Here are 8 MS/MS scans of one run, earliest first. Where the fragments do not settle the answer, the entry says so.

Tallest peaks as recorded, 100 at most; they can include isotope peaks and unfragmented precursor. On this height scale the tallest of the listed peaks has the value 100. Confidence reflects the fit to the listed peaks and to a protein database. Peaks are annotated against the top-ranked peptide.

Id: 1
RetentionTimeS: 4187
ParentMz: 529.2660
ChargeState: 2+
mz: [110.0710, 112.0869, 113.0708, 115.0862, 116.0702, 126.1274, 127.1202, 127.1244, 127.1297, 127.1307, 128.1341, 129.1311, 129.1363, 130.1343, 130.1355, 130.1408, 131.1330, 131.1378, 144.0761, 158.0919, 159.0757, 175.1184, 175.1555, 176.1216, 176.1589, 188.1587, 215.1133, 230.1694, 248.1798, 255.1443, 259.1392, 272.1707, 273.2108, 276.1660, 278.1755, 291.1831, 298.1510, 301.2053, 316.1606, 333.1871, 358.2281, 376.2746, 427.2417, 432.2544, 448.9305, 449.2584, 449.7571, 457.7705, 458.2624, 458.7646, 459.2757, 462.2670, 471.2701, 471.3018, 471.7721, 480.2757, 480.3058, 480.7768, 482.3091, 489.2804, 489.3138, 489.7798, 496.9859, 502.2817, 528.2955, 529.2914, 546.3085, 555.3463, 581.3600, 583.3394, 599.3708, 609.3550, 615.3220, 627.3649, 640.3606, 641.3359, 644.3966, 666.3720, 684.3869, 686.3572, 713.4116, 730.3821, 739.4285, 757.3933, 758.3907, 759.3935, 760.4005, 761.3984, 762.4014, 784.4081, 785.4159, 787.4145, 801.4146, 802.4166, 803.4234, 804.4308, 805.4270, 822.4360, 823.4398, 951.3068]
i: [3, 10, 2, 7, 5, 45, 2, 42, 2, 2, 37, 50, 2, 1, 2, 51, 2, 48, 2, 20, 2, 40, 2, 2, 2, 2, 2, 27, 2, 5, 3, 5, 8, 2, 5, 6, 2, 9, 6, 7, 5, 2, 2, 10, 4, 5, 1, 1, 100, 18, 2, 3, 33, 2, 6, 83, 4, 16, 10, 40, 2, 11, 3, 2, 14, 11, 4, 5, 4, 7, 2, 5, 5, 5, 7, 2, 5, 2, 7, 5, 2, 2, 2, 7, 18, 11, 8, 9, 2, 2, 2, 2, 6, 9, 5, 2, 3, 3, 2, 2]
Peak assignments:
Imm-R-NH3	112.09
reporter	126.13
reporter	127.12
reporter	127.12
reporter	127.13
reporter	127.13
reporter	128.13
reporter	129.13
reporter	129.14
reporter	130.13
reporter	130.14
reporter	130.14
reporter	131.13
reporter	131.14
y1-NH3	158.09
y1	175.12
y1 13C	176.12
cleaved tag	230.17
y2-NH3	259.14
a1	273.21
y2	276.17
b1	301.21
y3-NH3	316.16
y3	333.19
b2	358.23
y4	432.25
b3	459.28
prec-H3PO4 2+	480.28
prec-H3PO4 2+ 13C	480.78
b5-H3PO4	627.36
b6-H3PO4	684.39
Peptide: [+229.1629]-AGTS[+79.9663]VGTR
Assignment confidence: very likely
PTMs: a TMT 6/10/11-plex tag on the N-terminus and phosphorylation on S4
Mass error: +0.6 ppm
Species: Chlamydomonas reinhardtii
Stretches of unproven order: none

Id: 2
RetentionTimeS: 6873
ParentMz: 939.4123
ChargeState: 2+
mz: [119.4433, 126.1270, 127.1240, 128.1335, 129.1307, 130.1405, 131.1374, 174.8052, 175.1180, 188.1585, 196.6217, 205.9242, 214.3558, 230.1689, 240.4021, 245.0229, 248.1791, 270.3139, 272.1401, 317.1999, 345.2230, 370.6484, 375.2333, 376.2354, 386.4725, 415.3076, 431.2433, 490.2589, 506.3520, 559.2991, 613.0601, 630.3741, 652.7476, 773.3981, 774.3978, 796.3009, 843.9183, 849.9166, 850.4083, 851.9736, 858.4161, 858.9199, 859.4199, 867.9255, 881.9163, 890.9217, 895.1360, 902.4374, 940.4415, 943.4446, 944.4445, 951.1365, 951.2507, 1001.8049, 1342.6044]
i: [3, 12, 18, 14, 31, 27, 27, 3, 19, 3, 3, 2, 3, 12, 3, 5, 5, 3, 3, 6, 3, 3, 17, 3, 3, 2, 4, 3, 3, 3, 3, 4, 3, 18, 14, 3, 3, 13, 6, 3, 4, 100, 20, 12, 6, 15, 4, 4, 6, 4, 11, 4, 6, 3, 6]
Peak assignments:
reporter	126.13
reporter	127.12
reporter	128.13
reporter	129.13
reporter	130.14
reporter	131.14
y1	175.12
cleaved tag	230.17
b1	317.20
y3	375.23
y3 13C	376.24
b2	431.24
y4	490.26
b3	559.30
b5	773.40
b5 13C	774.40
b6	902.44
Peptide: [+229.1629]-SNQVDEAS[+79.9663]M[+15.9949]TDLSR
Assignment confidence: likely
Also possible: [+229.1629]-SNQVDEASM[+15.9949]T[+79.9663]DLSR [long shot]
The fragments leave the site open.
Species: Chlamydomonas reinhardtii

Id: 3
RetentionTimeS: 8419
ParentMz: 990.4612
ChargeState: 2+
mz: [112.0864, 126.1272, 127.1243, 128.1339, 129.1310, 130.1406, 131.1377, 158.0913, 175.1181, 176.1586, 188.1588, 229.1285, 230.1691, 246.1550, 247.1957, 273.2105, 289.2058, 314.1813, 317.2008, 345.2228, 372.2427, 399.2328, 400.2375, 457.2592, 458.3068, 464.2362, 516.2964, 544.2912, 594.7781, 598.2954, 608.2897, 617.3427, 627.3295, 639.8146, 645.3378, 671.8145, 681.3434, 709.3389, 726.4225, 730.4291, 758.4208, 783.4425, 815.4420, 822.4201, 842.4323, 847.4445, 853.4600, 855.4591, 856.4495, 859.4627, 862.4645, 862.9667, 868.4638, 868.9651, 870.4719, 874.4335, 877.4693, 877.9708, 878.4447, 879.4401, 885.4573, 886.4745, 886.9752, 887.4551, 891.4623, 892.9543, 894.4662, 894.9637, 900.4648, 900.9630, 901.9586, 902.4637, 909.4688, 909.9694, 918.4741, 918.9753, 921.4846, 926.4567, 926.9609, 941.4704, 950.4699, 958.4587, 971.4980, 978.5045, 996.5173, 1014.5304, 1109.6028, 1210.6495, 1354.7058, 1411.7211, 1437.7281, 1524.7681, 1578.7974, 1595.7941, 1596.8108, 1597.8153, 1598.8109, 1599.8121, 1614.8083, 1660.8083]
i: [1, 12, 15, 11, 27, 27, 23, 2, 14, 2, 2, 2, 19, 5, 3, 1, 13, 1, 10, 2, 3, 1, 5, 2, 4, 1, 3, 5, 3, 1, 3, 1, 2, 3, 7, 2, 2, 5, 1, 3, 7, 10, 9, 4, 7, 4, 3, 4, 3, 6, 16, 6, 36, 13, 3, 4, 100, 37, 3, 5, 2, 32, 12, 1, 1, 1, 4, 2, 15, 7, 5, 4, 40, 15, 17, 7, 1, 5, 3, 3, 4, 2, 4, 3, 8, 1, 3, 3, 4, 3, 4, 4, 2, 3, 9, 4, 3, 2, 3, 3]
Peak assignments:
Imm-R-NH3	112.09
reporter	126.13
reporter	127.12
reporter	128.13
reporter	129.13
reporter	130.14
reporter	131.14
y1-NH3	158.09
y1	175.12
y2-NH3	229.13
cleaved tag	230.17
y2	246.16
a1	289.21
b1	317.20
y3	345.22
b2-CH4SO	400.24
b3-CH4SO	457.26
y4	458.31
b2	464.24
b4-CH4SO	544.29
b4	608.29
b5-CH4SO	645.34
y15-H3PO4 2+	681.34
b5	709.34
y8-CH4SO	726.42
b6-CH4SO	758.42
y9-CH4SO	783.44
b7-CH4SO	815.44
b6	822.42
y9	847.44
y10-CH4SO	870.47
b7	879.44
prec-H3PO4 2+	941.47
prec-CH4SO 2+	958.46
Peptide: [+229.1629]-SM[+15.9949]GSTLGS[+79.9663]SGGGAM[+15.9949]LVAR
Assignment confidence: very likely
Also possible: [+229.1629]-SM[+15.9949]GSTLGSS[+79.9663]GGGAM[+15.9949]LVAR [long shot]
The fragments leave the site open.
PTMs: a TMT 6/10/11-plex tag on the N-terminus, oxidation on M2, phosphorylation on S8 and oxidation on M14
Mass error: +1.1 ppm
Stretches of unproven order: G3-S4, S8-S9, G10-M14

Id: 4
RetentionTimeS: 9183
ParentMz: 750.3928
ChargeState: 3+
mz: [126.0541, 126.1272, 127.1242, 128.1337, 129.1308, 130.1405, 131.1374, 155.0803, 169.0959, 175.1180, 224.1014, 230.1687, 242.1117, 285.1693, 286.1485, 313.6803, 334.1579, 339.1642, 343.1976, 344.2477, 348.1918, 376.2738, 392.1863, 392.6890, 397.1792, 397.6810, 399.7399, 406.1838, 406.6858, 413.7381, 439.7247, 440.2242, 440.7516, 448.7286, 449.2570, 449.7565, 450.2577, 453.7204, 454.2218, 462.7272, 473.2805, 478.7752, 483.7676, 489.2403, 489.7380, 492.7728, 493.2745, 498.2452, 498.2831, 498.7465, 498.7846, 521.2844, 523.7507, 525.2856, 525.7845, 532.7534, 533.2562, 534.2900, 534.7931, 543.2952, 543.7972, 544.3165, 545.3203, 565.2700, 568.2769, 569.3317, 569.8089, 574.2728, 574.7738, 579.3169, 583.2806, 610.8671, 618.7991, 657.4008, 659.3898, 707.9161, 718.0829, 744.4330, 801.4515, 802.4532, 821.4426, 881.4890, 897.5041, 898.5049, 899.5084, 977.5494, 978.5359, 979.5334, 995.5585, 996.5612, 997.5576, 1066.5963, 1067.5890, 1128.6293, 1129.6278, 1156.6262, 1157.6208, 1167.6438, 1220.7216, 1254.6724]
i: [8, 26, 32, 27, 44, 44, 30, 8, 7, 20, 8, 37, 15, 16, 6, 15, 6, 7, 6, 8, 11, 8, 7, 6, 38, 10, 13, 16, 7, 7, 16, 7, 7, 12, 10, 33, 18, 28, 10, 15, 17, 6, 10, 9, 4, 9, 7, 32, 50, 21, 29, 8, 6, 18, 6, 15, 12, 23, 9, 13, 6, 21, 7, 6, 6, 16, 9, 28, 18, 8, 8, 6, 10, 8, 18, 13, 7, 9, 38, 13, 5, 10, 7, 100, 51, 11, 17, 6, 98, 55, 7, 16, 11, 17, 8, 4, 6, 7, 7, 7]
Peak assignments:
reporter	126.13
reporter	127.12
reporter	128.13
reporter	129.13
reporter	130.14
reporter	131.14
int(PG)	155.08
int(AP)	169.10
y1	175.12
int(PGS-H2O)	224.10
cleaved tag	230.17
int(PGS)	242.11
b3-H3PO4 2+	285.17
y2-NH3	286.15
b4-H3PO4 2+	313.68
b3 2+	334.16
int(PPGS)	339.16
b5-H2O 2+	397.18
b5-H2O 2+ 13C	397.68
b5 2+	406.18
b5 2+ 13C	406.69
b6-H3PO4 2+	413.74
y9-H2O 2+	440.75
b7-H3PO4 2+	449.26
y9 2+	449.76
y9 2+ 13C	450.26
b6-H2O 2+	453.72
b6-H2O 2+ 13C	454.22
b6 2+	462.73
y4	473.28
b7-H2O 2+	489.24
b7-H2O 2+ 13C	489.74
b8-H3PO4 2+	492.77
b8-H3PO4 2+ 13C	493.27
b7 2+	498.25
y10 2+	498.28
b7 2+ 13C	498.75
y10 2+ 13C	498.78
y11-NH3 2+	525.29
y11-NH3 2+ 13C	525.78
b8-H2O 2+	532.75
b8-H2O 2+ 13C	533.26
b9-H3PO4 2+	543.30
b9-H3PO4 2+ 13C	543.80
y5	544.32
y5 13C	545.32
b3-H3PO4	569.33
b9-H2O 2+	583.28
b10-H2O 2+	618.80
y6	657.40
y7	744.43
y8	801.45
y8 13C	802.45
b7-H3PO4	897.50
y9	898.50
y9 13C	899.51
y10-H2O	977.55
y10-NH3	978.54
y10-NH3 13C	979.53
y10	995.56
y10 13C	996.56
y10 13C2	997.56
y11	1066.60
b10-H3PO4	1156.63
y12	1167.64
y13	1254.67
Peptide: [+229.1629]-RNS[+79.9663]GSLASTAPPGSLAGIQR
Assignment confidence: near certain
PTMs: a TMT 6/10/11-plex tag on the N-terminus and phosphorylation on S3
Mass error: +1.7 ppm
Species: Chlamydomonas reinhardtii
Stretches of unproven order: R1-S3, G4-S5, G17-Q19

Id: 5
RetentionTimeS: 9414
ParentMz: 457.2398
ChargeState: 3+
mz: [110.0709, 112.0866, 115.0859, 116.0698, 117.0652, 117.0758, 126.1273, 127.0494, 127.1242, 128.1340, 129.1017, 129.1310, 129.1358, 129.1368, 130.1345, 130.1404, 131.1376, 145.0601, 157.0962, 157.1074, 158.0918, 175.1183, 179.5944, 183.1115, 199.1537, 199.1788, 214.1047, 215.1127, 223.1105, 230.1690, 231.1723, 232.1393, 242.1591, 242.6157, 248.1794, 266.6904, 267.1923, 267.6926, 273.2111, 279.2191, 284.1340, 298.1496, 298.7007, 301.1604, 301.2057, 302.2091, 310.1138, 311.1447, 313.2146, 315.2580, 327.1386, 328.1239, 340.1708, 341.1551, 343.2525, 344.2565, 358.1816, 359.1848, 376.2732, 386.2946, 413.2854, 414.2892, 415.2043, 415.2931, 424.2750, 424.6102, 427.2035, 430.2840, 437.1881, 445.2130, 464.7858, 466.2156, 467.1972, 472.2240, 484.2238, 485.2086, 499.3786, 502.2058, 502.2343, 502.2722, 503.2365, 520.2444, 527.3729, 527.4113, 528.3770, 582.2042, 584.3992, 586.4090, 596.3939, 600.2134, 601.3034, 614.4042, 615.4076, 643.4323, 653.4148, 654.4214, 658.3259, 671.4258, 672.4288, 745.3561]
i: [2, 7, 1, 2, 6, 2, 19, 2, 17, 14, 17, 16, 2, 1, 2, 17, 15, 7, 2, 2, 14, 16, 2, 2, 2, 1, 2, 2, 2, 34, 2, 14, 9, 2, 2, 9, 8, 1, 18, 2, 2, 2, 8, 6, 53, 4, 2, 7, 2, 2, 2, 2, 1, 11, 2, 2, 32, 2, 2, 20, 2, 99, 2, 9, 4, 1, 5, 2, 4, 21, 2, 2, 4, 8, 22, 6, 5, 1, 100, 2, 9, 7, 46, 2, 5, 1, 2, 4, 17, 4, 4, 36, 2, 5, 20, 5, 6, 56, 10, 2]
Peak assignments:
Imm-R-NH3	112.09
int(SG-CO)	117.07
reporter	126.13
int(SG-H2O)	127.05
reporter	127.12
reporter	128.13
int(GV-CO)	129.10
reporter	129.13
reporter	129.14
reporter	129.14
reporter	130.13
reporter	130.14
reporter	131.14
int(SG)	145.06
int(GV)	157.10
y1-H2O	157.11
y1-NH3	158.09
y1	175.12
y4-H3PO4 2+	179.59
y2-NH3	215.11
y5-H3PO4 2+	223.11
cleaved tag	230.17
cleaved tag 13C	231.17
y2	232.14
a1	273.21
y3-H3PO4	301.16
b1	301.21
b1 13C	302.21
y4-H3PO4	358.18
y4-H3PO4 13C	359.18
a2	386.29
b2	414.29
b2 13C	415.29
y5-H3PO4	445.21
a3	499.38
y6-H3PO4	502.23
y6-H3PO4 13C	503.24
b3	527.37
b3 13C	528.38
y6-H2O	582.20
a4	586.41
b4-H2O	596.39
y6	600.21
y7-H3PO4	601.30
b4	614.40
b4 13C	615.41
a5	643.43
b5-H2O	653.41
b5-H2O 13C	654.42
y8-H3PO4	658.33
b5	671.43
b5 13C	672.43
y9-H3PO4	745.36
Peptide: [+229.1629]-ALLSGVGSGS[+79.9663]GR
Assignment confidence: near certain
PTMs: a TMT 6/10/11-plex tag on the N-terminus and phosphorylation on S10
Mass error: +0.8 ppm
Species: Chlamydomonas reinhardtii
Stretches of unproven order: G7-S10

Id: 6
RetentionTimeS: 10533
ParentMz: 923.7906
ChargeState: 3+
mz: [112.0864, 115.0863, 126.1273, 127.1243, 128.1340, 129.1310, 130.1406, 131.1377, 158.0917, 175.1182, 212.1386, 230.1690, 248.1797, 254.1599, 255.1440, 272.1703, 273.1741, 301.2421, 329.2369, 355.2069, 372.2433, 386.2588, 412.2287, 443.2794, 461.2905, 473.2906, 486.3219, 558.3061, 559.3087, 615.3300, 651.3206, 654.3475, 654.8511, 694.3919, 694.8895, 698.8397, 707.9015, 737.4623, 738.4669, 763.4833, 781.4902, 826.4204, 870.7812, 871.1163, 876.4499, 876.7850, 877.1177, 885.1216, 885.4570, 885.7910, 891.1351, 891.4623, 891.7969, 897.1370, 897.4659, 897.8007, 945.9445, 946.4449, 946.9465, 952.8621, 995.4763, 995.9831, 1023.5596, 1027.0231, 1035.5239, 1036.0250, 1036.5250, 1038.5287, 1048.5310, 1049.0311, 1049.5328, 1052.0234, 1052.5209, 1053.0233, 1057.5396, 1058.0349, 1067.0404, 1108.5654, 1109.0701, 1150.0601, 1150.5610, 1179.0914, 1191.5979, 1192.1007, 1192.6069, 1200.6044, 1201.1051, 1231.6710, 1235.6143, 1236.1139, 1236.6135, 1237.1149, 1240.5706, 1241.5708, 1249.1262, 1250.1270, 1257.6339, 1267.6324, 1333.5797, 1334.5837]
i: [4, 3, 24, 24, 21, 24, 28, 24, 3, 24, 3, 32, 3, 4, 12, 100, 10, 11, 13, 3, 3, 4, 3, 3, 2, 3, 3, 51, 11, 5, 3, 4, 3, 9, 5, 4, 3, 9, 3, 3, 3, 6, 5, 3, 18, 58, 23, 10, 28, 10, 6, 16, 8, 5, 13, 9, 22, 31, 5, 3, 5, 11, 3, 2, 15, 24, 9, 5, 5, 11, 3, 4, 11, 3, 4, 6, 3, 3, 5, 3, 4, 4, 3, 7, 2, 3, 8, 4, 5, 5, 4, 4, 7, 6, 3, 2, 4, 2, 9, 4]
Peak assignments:
Imm-R-NH3	112.09
reporter	126.13
reporter	127.12
reporter	128.13
reporter	129.13
reporter	130.14
reporter	131.14
y1-NH3	158.09
y1	175.12
cleaved tag	230.17
y2-H2O	254.16
y2-NH3	255.14
y2	272.17
y2 13C	273.17
a1	301.24
b1	329.24
y3-H3PO4	355.21
b2	386.26
b3	443.28
b4	558.31
b4 13C	559.31
b5	615.33
b15 2+	698.84
y7-H3PO4	781.49
b8	826.42
b21 2+	945.94
b21 2+ 13C	946.44
b21 2+ 13C2	946.95
b22 2+	995.48
b22 2+ 13C	995.98
b23 2+	1052.02
y24-H3PO4 2+	1057.54
y24-H3PO4 2+ 13C	1058.03
b24 2+	1108.57
b24 2+ 13C	1109.07
b26-H3PO4 2+	1200.60
b26-H3PO4 2+ 13C	1201.11
b14	1240.57
b14 13C	1241.57
b27-H3PO4 2+	1249.13
Peptide: [+229.1629]-VGGDGPGGGGGGADRGPAGPDVLLTT[+79.9663]PR
Assignment confidence: near certain
PTMs: a TMT 6/10/11-plex tag on the N-terminus and phosphorylation on T26
Mass error: +1.9 ppm
Species: Chlamydomonas reinhardtii
Stretches of unproven order: P6-G8, G9-D14, G16-D21, T25-T26

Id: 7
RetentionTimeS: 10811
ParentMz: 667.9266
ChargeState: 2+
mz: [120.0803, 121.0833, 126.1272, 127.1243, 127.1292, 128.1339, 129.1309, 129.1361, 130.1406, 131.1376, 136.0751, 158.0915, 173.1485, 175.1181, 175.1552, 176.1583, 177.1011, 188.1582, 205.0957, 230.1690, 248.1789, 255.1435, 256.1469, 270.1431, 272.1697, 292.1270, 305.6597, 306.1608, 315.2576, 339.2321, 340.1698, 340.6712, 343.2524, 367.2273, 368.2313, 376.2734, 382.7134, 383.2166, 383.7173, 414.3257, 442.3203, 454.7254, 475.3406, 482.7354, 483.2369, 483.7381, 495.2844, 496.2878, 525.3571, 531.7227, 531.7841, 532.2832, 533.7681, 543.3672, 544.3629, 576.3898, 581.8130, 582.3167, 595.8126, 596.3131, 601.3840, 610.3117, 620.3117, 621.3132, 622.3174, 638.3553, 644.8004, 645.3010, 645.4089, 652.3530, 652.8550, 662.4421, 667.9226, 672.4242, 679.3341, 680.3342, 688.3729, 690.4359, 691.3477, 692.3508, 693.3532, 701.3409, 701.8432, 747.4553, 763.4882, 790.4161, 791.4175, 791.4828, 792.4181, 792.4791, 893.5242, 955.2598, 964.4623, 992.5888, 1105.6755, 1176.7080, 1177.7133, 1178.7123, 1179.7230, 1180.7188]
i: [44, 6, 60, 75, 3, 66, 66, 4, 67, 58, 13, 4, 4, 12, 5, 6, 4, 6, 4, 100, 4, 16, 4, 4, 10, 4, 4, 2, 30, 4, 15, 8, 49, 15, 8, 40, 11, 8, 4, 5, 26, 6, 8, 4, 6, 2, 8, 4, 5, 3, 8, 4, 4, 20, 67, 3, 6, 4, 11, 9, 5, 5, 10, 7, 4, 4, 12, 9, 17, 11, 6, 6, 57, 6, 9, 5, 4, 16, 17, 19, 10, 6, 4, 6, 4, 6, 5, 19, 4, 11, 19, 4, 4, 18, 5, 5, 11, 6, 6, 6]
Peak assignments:
Imm-F	120.08
Imm-F 13C	121.08
reporter	126.13
reporter	127.12
reporter	127.13
reporter	128.13
reporter	129.13
reporter	129.14
reporter	130.14
reporter	131.14
cleaved tag	230.17
int(TPA)	270.14
a1	315.26
b1	343.25
y1	376.27
a2	414.33
b2	442.32
b3-H2O	525.36
b3	543.37
y3	544.36
y4	645.41
a4	662.44
prec 2+	667.92
b4-H2O	672.42
b4	690.44
a5	763.49
b5	791.48
b5 13C	792.48
y6	893.52
y7	992.59
Peptide: [+229.1629]-IVTFTPAK[+229.1629]
Assignment confidence: near certain
PTMs: a TMT 6/10/11-plex tag on the N-terminus and a TMT 6/10/11-plex tag on K8
Mass error: +0.8 ppm
Stretches of unproven order: P6-A7

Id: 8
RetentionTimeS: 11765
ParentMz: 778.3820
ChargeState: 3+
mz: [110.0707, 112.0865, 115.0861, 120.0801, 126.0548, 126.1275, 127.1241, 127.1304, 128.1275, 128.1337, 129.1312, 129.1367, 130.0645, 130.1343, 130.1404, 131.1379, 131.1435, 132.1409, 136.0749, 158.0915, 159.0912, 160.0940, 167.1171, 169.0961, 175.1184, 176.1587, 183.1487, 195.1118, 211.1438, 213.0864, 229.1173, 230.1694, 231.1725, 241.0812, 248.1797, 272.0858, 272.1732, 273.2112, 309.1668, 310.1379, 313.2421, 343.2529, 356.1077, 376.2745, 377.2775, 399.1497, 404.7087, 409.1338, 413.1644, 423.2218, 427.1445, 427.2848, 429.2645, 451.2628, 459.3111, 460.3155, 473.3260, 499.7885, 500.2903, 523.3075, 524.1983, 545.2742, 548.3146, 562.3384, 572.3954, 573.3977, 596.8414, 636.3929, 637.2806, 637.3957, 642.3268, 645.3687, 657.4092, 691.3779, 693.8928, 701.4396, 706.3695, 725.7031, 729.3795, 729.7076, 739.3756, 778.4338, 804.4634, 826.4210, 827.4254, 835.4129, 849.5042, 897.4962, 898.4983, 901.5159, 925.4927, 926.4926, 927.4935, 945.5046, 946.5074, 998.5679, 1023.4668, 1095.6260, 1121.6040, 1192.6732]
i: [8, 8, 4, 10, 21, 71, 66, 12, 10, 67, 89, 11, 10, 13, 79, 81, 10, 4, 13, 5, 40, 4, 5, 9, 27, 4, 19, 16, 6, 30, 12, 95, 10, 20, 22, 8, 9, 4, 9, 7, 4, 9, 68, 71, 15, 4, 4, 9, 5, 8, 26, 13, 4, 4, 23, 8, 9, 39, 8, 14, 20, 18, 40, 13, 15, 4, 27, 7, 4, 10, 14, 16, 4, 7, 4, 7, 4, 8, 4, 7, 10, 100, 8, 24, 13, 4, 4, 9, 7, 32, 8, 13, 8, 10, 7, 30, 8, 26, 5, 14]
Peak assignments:
reporter	126.13
reporter	127.12
reporter	127.13
reporter	128.13
reporter	128.13
reporter	129.13
reporter	129.14
reporter	130.13
reporter	130.14
reporter	131.14
reporter	131.14
reporter 13C	132.14
cleaved tag	230.17
cleaved tag 13C	231.17
b2-H3PO4	241.08
int(PDP)	310.14
b3-H3PO4	356.11
y1	376.27
y1 13C	377.28
int(EDAP)	413.16
int(PLPD)	423.22
b4-H3PO4	427.14
y6 2+	451.26
y7 2+	499.79
y7 2+ 13C	500.29
b5-H3PO4	524.20
y8 2+	548.31
y3	562.34
y9 2+	596.84
b6-H3PO4	637.28
y10 2+	645.37
y4	691.38
y11 2+	693.89
y5	804.46
y6	901.52
y7	998.57
y8	1095.63
y9	1192.67
Peptide: [+42.0106]-S[+79.9663]EDAPLPDPPPPPPLEGEK[+229.1629]
Assignment confidence: very likely
PTMs: acetylation on the N-terminus, phosphorylation on S1 and a TMT 6/10/11-plex tag on K19
Mass error: +7.0 ppm
Species: Chlamydomonas reinhardtii
Stretches of unproven order: S1-D8, G17-E18

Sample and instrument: Sample source (organism): Chlamydomonas reinhardtii. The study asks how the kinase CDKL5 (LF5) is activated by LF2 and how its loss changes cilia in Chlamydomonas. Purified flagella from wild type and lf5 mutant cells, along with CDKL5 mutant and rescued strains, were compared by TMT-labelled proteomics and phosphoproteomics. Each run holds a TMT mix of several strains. Sample conditions: method: TMT 6-plex, Q Exactive Plus. enzyme=trypsin. Fragmented using HCD.